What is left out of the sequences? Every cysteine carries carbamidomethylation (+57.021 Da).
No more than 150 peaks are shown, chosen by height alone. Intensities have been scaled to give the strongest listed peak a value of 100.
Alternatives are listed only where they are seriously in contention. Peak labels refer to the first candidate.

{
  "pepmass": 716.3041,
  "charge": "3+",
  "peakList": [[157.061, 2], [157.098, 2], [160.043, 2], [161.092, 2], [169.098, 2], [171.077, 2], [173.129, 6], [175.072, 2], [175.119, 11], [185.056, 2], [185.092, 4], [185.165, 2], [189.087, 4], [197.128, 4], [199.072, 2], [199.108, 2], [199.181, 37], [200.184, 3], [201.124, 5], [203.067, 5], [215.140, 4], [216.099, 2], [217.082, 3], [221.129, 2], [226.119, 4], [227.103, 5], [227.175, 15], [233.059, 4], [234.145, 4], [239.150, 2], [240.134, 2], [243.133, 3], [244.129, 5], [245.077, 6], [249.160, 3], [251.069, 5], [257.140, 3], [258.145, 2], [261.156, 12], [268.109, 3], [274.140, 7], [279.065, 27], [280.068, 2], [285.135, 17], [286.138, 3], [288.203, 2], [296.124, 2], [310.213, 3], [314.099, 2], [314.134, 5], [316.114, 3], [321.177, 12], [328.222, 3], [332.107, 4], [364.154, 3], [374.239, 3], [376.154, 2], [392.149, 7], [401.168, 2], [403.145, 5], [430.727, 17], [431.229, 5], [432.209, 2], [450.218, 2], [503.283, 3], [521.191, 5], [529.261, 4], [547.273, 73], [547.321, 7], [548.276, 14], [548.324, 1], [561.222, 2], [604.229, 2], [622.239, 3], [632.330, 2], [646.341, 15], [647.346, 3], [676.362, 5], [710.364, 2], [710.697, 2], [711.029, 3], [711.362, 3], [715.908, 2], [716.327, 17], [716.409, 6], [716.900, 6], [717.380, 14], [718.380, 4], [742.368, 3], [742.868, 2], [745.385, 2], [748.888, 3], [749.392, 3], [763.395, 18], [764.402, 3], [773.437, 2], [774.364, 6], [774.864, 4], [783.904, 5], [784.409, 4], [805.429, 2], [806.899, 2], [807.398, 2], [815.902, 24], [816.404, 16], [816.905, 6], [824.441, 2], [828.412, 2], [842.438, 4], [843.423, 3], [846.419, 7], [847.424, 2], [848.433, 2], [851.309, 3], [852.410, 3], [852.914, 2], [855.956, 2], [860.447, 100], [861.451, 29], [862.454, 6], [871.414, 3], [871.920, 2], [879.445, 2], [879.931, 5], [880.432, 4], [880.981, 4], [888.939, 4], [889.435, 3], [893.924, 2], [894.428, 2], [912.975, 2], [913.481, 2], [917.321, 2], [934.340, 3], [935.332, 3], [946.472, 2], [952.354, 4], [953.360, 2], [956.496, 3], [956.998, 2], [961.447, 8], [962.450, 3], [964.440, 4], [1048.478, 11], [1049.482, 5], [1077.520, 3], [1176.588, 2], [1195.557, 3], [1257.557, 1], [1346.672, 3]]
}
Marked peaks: y2 234.15 | y3 321.18 | y3^2 161.09 | y4 450.22 | y5 547.27 | y5^2 274.14 | y6 646.34 | y8 846.42 | y9 961.45 | y10 1048.48 | y11 1195.56 | b2 279.07 | b3 392.15 | b4 521.19 | b5 622.24 | b7 851.31 | b8 952.35 | y4-18 432.21 | y5-18 529.26 | y8-18 828.41 | b5-18 604.23 | b8-18 934.34 | b8-17 935.33 | a2 251.07 | a3 364.15 | int(PES-18) 296.12 | int(SDE-18) 314.10 | int(PES) 314.13 | int(DEA) 316.11 | int(SDE) 332.11 | int(PESS) 401.17 | int(SDEA) 403.15 | b2 13C 280.07 | y5 13C 548.28 | y6 13C 647.35 | y8 13C 847.42 | y8 13C2 848.43 | b8 13C 953.36 | y9 13C 962.45 | y10 13C 1049.48
Top candidate: M(diox)DIETNDTFSDEAVPESSK
Confidence: strong, 90%
Modifications: dioxidation on M1 | Formula: C87H135N21O40S | Precursor mass error: +0.4 ppm | Intensity explained: 30% | Backbone bonds with an ion: 14 of 18 | Protein: Nibrin (NBN, O60934) | Location: 595-613 | Organism: Homo sapiens

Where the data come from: Origin (species): Homo sapiens. Sample conditions: material: purified recombinant MRN complex with ATM and DNA; strain: Expi293F (expression host); treatment: BS3 crosslinking with 80 bp dsDNA, ATP and ATM; extract: in-gel trypsin digest. The peptides result from digestion with trypsin. The instrument in this experiment was Orbitrap Exploris 480. Multiply charged fragments may be listed at their singly charged m/z, since the data were charge-deconvoluted.